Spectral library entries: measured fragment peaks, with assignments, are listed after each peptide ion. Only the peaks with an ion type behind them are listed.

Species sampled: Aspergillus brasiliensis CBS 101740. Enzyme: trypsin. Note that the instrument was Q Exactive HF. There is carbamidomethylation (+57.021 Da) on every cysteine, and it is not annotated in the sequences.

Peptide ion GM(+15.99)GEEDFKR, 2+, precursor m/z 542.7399
<pre>
102.056 = 11 immonium E
141.066 = 37 b2-CH4SO
175.119 = 57 y1
187.072 = 13 internal-GE
198.088 = 12 b3-CH4SO
205.064 = 45 b2
303.213 = 11 y2
440.711 = 13 y7(2+)
450.280 = 35 y3
482.228 = 17 y8-CH4SO(2+)
510.739 = 49 precursor-CH4SO(2+)
514.226 = 17 y8(2+)
565.306 = 21 y4
694.345 = 40 y5
823.397 = 19 y6
880.413 = 100 y7
</pre>
ID confidence: 99%

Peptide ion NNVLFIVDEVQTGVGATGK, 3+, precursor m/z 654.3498
<pre>
213.160 = 18 internal-VL
228.133 = 17 internal-VQ
229.093 = 91 b2
245.077 = 30 internal-DE
261.160 = 20 internal-LF
305.182 = 45 y3
328.159 = 100 b3
344.142 = 26 internal-VDE
376.219 = 21 y4
433.239 = 72 y5
441.245 = 44 b4
532.307 = 19 y6
571.291 = 18 b5-NH3
588.317 = 35 b5
589.332 = 80 y7
690.377 = 68 y8
701.388 = 20 b6
801.413 = 79 y9-NH3
818.427 = 42 y9
917.507 = 27 y10
</pre>
ID confidence: 99%

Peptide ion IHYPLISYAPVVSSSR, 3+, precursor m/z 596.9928
<pre>
136.075 = 77 immonium Y
169.133 = 25 internal-PV-CO
175.119 = 16 y1
197.128 = 28 internal-PV
251.149 = 16 b2
414.215 = 24 b3
436.213 = 11 y4
535.280 = 43 y5
624.345 = 13 b5
634.347 = 17 y6
731.404 = 100 y7
806.440 = 16 b7-H2O
</pre>
ID confidence: 99%

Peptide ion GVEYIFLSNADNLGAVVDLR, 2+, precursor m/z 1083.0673
<pre>
157.097 = 20 b2
175.119 = 12 y1
286.141 = 37 b3
288.202 = 100 y2
403.231 = 22 y3
449.204 = 19 b4
502.296 = 17 y4
534.292 = 11 a5
562.286 = 13 b5
601.363 = 15 y5
709.348 = 12 b6
729.424 = 35 y7
842.515 = 9 y8
956.549 = 31 y9
1071.572 = 27 y10
1142.603 = 18 y11
1256.654 = 31 y12
1326.662 = 9 y13-NH3
1343.697 = 88 y13
1439.726 = 11 y14-NH3
1456.767 = 31 y14
1603.844 = 60 y15
1716.929 = 11 y16
</pre>
ID confidence: 99%

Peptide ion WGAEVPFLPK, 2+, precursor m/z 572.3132
<pre>
84.081 = 30 immonium K-NH3
86.097 = 94 immonium L/I
120.081 = 34 immonium F
129.102 = 27 y1-H2O
147.112 = 18 y1
159.091 = 100 immonium W
244.107 = 25 b2
244.165 = 98 y2
315.142 = 15 b3
357.251 = 17 y3
358.210 = 24 internal-PFL
601.366 = 51 y5
829.472 = 16 y7
957.532 = 26 y9
</pre>
ID confidence: 99%